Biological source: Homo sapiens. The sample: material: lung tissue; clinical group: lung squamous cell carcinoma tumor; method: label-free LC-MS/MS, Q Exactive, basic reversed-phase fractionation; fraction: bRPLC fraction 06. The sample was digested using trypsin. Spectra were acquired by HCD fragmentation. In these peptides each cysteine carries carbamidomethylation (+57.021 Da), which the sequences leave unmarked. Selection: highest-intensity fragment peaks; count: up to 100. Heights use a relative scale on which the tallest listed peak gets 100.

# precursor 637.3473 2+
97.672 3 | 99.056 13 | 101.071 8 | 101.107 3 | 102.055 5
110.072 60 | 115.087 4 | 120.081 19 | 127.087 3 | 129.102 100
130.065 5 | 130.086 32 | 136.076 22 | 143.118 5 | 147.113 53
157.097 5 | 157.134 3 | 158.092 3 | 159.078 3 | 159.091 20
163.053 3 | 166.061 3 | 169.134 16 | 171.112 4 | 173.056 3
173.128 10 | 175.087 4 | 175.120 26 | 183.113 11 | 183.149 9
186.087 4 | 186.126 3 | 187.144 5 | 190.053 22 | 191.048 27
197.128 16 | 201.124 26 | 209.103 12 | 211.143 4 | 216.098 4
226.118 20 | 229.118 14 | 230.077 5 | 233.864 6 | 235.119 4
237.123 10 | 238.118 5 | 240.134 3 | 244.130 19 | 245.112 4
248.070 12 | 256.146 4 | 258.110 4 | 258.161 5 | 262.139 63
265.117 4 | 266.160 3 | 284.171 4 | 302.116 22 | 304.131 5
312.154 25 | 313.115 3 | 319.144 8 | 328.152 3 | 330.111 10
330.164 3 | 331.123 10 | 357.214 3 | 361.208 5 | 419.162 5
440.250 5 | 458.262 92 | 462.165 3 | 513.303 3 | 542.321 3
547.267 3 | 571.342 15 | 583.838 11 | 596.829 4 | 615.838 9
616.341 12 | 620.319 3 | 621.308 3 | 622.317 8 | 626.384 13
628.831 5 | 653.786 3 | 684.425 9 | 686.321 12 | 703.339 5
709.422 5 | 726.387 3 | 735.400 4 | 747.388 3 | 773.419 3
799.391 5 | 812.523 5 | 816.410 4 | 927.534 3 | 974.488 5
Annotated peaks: y1 +K (147.113), y2 +D (262.139), y3 +V (361.208), y4 +P (458.262), y5 +I (571.342), y6 +I (684.425), y7 +K (812.523), y8 +D (927.534), y10++ +GV (542.321), b1 +(+43.01)-M(+15.99) (191.048), b2 +G (248.070), b4 +VD (462.165), b6 +KI (703.339), y1-H2O (129.102), y1-NH3 (130.086), y2-H2O (244.130), y2-NH3 (245.112), y4-H2O (440.250), b6-NH3 (686.321), b7-NH3 (799.391), a1 (163.053), a3 (319.144), p-NH3++ (628.831), int. PVD (312.154), int. DKI (357.214), imm. K (101.107)
Leading candidate: (+43.01)-M(+15.99)GVDKIIPVDK [0.99]
Modifications: carbamylation on the N-terminus and oxidation on M1
Formula: C55H96N14O18S
Protein: Microtubule-associated protein RP/EB family member 1 (MAPRE1, Q15691)
Protein positions: 85-95
Taxon: Homo sapiens
Measured neutral mass: 1272.680 Da